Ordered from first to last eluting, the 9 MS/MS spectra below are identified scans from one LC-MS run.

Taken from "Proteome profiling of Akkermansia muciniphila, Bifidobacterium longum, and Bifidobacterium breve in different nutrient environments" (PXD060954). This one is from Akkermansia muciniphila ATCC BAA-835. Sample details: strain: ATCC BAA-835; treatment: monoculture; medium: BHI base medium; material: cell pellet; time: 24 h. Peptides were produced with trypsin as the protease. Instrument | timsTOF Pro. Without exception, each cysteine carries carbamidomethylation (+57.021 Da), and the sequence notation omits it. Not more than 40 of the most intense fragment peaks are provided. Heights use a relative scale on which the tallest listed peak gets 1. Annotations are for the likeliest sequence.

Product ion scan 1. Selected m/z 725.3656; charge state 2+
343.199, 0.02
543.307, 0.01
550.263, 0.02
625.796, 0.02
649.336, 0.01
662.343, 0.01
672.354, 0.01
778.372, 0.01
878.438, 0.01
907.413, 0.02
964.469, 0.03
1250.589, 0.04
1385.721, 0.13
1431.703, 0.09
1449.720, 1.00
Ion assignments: 550.263 y5; 649.336 y6 +V; 778.372 y7 +E; 907.413 y8 +E; 343.199 b3 +KDV; 543.307 b5 +TV; 672.354 b6 +E; 1449.720 p
Possible sequences:
1. KDVTVEEVNAAM[Oxidation]K (highly likely, 90%)
Formula: C60H104N16O23S | Mass error: -1.0 ppm | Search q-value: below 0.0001 | Source protein: Glyceraldehyde-3-phosphate dehydrogenase (Amuc_1417, B2UKW7) | Taxon: Akkermansia muciniphila

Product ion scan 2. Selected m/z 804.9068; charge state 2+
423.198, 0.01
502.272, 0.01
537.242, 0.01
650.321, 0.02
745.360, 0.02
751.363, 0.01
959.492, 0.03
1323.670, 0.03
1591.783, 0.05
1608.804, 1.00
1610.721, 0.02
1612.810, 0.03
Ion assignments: 502.272 y4; 745.360 y6 +NE; 959.492 y8 +TI; 1323.670 y11 +HNI; 423.198 b4; 537.242 b5 +N; 650.321 b6 +I; 751.363 b7 +T; 1608.804 p
Possible sequences:
1. VADHNITINEAQQR (highly likely, 90%)
Formula: C66H109N23O24 | Mass error: -1.6 ppm | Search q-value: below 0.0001 | Source protein: Membrane protein insertase YidC (yidC, B2URJ4) | Taxon: Akkermansia muciniphila

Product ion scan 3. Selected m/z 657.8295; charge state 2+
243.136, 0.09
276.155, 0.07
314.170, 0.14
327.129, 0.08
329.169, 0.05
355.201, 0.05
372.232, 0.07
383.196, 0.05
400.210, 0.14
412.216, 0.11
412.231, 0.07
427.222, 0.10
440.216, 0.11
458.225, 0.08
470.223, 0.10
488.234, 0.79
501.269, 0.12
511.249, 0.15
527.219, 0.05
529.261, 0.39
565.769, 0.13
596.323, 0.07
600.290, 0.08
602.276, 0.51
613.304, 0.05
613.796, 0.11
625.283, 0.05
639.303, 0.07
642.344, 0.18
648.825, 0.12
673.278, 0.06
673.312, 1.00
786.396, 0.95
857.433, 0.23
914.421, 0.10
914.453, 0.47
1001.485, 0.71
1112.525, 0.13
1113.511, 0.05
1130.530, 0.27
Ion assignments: 276.155 y2 +EK; 488.234 y4 +PD; 602.276 y5 +N; 673.312 y6 +A; 786.396 y7 +I; 857.433 y8 +A; 914.453 y9 +G; 1001.485 y10 +S; 1130.530 y11 +E; 565.769 y11(2+); 314.170 b3 +ALE; 458.225 b5 +SG; 529.261 b6 +A; 642.344 b7 +I; 470.223 y4-18; 1112.525 y11-18; 1113.511 y11-17; 613.304 y12-18(2+); 613.796 y12-17(2+); 383.196 b4-18; 440.216 b5-18; 511.249 b6-18; 501.269 a6; 648.825 p-18(2+); 327.129 NPD internal
Possible sequences:
1. ALESGAIANPDEK (almost certain, 99%)
Formula: C55H91N15O22 | Mass error: -1.4 ppm | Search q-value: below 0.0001 | Source protein: Glucose-6-phosphate isomerase (pgi, B2UNS2) | Taxon: Akkermansia muciniphila

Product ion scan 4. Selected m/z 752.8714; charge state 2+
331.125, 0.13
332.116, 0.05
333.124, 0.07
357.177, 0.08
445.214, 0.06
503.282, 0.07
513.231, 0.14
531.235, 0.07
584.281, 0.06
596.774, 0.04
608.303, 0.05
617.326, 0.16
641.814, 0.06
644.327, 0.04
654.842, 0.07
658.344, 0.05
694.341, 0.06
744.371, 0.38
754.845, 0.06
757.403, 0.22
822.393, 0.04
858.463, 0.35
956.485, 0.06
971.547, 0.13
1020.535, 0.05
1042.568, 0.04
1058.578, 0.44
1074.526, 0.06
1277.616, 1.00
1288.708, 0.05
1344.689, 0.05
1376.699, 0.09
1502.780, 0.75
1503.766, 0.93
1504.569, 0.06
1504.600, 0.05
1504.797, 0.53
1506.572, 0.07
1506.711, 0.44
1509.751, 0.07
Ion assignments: 694.341 y6; 822.393 y7 +Q; 1020.535 y9 +VV; 1277.616 y11 +PC; 1376.699 y12 +V; 584.281 b6
Possible sequences:
1. AGVPCVVQSAIEM[Oxidation]K (highly likely, 90%)
Formula: C63H109N17O21S2 | Mass error: -9.5 ppm | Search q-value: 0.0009 | Source protein: Uridylate kinase (pyrH, B2UKM0) | Taxon: Akkermansia muciniphila
Apparently also in the isolation window: SQDISLLQNEINK [z=2] - 331.125 b3; 503.282 y4; 531.235 b5; 617.326 y5; 757.403 b7; 858.463 y7; 971.547 y8; 1058.578 y9

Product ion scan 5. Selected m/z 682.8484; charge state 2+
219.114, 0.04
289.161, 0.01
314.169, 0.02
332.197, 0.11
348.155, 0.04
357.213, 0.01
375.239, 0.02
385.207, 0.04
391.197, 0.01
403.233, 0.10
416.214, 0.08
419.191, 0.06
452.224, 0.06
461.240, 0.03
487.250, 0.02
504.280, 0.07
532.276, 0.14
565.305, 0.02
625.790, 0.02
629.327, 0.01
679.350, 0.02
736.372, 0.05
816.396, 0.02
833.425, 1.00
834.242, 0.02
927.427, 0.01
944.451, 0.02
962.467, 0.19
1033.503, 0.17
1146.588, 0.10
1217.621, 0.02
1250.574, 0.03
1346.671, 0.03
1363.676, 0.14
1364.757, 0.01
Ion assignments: 289.161 y2 +NR; 452.224 y3 +Y; 565.305 y4 +I; 679.350 y5 +N; 736.372 y6 +G; 833.425 y7 +P; 962.467 y8 +E; 1033.503 y9 +A; 1146.588 y10 +L; 1217.621 y11 +A; 219.114 b2 +FA; 332.197 b3 +L; 403.233 b4 +A; 532.276 b5 +E; 629.327 b6 +P; 816.396 y7-17; 944.451 y8-18; 375.239 a4; 504.280 a5; 314.169 LAE internal; 385.207 ALAE internal; 391.197 NIY internal
Possible sequences:
1. FALAEPGNIYNR (almost certain, 99%)
Formula: C62H93N17O18 | Mass error: -4.5 ppm | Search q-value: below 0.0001 | Source protein: O-acetylhomoserine/O-acetylserine sulfhydrylase (Amuc_2013, B2UP52) | Taxon: Akkermansia muciniphila

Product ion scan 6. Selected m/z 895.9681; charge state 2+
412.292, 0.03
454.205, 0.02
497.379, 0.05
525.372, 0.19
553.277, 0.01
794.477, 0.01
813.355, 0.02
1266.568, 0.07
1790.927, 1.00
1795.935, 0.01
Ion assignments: 454.205 y3 +FCK; 553.277 y4 +V; 1266.568 y11; 412.292 b4; 525.372 b5 +L; 794.477 b8 +PGD; 497.379 a5; 1790.927 p
Possible sequences:
1. KAVLLPGDLSDEVFCK (highly likely, 90%)
Formula: C80H131N19O25S | Mass error: -3.8 ppm | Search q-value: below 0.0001 | Source protein: Uncharacterized oxidoreductase YghA (Amuc_0777, B2UQ76) | Taxon: Akkermansia muciniphila

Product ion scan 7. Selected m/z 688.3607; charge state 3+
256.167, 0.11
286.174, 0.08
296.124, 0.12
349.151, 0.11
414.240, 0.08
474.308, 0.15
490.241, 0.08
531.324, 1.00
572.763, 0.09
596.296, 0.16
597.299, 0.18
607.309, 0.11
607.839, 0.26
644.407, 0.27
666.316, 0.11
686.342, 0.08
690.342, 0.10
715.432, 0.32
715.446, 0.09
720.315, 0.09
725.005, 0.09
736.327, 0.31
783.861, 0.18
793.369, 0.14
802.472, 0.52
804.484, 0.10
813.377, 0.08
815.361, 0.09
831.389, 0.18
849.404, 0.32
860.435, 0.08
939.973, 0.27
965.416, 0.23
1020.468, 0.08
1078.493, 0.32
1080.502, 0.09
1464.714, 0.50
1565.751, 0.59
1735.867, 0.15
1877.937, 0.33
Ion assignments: 474.308 y4; 531.324 y5 +G; 644.407 y6 +L; 715.446 y7 +A; 802.472 y8 +S; 607.839 y12(2+); 349.151 b3 +YGQ; 736.327 b7; 849.404 b8 +L; 831.389 b8-18
Possible sequences:
1. YGQATSQLPSEVSALGVSLR (highly likely, 90%)
Formula: C89H147N25O31 | Mass error: -4.5 ppm | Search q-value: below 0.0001 | Source protein: Transporter, hydrophobe/amphiphile efflux-1 (HAE1) family (Amuc_0220, B2UMB4) | Taxon: Akkermansia muciniphila
Apparently also in the isolation window: AIAAGITPIFCIGETKDER [z=3] - 256.167 b3; 1464.714 y12; 1565.751 y13; 1735.867 y15; 1877.937 y17

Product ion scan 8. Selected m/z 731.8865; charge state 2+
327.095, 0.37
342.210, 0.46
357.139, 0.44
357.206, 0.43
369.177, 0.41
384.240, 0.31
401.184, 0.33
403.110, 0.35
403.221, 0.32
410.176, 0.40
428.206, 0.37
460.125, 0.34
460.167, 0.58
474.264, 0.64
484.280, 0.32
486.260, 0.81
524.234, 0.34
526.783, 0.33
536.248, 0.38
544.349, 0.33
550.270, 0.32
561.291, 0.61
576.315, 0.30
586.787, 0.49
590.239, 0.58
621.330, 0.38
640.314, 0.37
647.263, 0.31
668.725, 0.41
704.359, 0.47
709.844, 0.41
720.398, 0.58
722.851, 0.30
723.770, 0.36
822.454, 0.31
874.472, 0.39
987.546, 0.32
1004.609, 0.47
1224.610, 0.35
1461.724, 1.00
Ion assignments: 474.264 y4; 621.330 y5 +F; 720.398 y6 +V
Possible sequences:
1. GLECLGIVFNNVK (highly likely, 90%)
Formula: C65H107N17O19S | Mass error: -4.5 ppm | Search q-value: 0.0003 | Source protein: ATP-dependent dethiobiotin synthetase BioD (bioD, B2UNC5) | Taxon: Akkermansia muciniphila

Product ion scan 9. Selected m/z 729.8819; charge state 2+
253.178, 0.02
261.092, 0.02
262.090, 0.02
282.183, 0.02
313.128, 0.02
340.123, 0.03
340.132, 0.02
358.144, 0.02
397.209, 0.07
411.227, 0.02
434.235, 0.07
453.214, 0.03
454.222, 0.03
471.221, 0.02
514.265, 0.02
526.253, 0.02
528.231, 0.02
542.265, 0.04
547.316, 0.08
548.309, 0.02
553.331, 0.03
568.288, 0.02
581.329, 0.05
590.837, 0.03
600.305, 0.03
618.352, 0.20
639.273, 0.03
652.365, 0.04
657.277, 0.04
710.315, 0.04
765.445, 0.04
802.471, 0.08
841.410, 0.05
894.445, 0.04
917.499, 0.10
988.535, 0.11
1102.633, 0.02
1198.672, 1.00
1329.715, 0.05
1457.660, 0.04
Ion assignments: 434.235 y4; 547.316 y5 +I; 618.352 y6 +A; 802.471 y8 +AI; 917.499 y9 +D; 988.535 y10 +A; 1198.672 y12 +PL; 1329.715 y13 +M; 261.092 b2 +EM; 358.144 b3 +P; 471.221 b4 +L; 542.265 b5 +A; 657.277 b6 +D; 841.410 b8 +AI; 590.837 y12-18(2+); 340.132 b3-18; 453.214 b4-18; 639.273 b6-18; 710.315 b7-18; 894.445 b9-18; 514.265 a5; 397.209 PLAD internal; 581.329 PLADAI internal
Possible sequences:
1. EMPLADAIAITTGR (almost certain, 99%)
Formula: C62H107N17O21S | Mass error: -3.8 ppm | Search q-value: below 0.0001 | Source protein: Peptidase C39-like domain-containing protein (Amuc_0690, B2UPZ2) | Taxon: Akkermansia muciniphila